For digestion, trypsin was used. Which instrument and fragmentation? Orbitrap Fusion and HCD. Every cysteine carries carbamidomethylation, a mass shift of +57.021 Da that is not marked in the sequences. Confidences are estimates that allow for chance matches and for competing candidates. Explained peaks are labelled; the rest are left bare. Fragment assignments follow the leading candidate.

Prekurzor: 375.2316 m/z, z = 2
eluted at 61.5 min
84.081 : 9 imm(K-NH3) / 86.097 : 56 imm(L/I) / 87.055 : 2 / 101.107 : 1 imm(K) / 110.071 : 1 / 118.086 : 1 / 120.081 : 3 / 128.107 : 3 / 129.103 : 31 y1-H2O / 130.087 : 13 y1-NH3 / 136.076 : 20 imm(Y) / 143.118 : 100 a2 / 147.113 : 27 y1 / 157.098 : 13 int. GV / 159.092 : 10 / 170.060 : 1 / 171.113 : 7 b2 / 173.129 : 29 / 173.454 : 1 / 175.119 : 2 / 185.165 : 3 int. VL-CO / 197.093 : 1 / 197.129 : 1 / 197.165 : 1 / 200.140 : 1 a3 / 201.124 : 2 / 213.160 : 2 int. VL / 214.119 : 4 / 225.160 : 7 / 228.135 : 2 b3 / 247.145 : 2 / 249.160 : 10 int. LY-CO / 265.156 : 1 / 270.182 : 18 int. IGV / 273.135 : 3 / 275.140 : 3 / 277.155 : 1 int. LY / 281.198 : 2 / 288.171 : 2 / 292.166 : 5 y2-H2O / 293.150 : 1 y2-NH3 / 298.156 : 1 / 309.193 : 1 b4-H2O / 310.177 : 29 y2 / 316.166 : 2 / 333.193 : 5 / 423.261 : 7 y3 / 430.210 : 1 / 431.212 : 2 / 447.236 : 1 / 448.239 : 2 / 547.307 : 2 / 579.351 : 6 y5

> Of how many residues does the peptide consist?
It has 7 residues.

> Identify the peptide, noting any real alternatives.
- GIGVLYK | confident